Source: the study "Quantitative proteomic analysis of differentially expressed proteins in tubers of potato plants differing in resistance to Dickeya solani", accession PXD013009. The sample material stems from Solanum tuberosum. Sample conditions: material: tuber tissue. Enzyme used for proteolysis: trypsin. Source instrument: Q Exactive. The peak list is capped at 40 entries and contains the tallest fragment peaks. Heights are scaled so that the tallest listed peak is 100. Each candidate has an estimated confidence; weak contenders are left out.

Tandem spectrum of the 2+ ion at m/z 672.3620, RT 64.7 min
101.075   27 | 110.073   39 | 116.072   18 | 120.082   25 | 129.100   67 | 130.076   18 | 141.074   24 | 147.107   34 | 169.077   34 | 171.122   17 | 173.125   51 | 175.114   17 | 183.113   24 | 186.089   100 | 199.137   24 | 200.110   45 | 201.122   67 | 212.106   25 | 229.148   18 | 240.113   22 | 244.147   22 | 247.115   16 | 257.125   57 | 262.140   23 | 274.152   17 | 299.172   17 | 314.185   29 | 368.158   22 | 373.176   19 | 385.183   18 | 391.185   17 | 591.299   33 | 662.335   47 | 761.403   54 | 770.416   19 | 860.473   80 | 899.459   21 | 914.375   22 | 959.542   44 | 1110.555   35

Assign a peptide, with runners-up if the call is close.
{"ANAQVVVASLEDK": "99%"}

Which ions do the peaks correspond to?
* 186.089 = b2
* 257.125 = b3
* 262.140 = y2
* 299.172 = internal AQV
* 368.158 = b4-NH3
* 373.176 = y3-H2O
* 385.183 = b4
* 391.185 = y3
* 591.299 = y5
* 662.335 = y6
* 761.403 = y7
* 860.473 = y8
* 959.542 = y9